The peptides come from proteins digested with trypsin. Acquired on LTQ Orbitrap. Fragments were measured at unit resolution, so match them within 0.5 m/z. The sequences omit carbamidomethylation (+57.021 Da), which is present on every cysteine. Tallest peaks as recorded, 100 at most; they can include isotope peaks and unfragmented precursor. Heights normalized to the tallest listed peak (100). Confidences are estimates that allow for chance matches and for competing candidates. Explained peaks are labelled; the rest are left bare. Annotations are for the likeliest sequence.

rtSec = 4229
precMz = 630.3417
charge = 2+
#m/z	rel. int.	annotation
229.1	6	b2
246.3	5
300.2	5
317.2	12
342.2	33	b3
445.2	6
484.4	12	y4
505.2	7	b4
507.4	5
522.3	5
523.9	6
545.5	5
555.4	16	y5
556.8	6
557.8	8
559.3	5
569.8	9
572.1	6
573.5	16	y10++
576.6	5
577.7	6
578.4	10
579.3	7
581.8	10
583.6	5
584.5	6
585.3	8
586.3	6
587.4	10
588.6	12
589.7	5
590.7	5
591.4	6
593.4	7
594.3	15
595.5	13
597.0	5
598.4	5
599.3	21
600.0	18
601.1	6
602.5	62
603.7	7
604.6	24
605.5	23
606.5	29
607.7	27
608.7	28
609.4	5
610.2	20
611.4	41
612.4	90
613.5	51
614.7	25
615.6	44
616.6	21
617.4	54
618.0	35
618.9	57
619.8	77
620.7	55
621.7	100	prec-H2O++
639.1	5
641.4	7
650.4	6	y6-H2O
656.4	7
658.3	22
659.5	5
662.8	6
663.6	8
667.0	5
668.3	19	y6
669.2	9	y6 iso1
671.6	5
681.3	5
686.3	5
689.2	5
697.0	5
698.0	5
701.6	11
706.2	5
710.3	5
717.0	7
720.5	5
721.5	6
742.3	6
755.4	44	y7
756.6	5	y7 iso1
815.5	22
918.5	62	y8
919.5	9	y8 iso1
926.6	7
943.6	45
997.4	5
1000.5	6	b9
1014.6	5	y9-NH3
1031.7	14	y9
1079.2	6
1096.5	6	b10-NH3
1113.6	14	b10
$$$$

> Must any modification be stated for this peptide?
No, nothing to report.

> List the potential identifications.
NNLYSLASHLK
Confidence: 0.99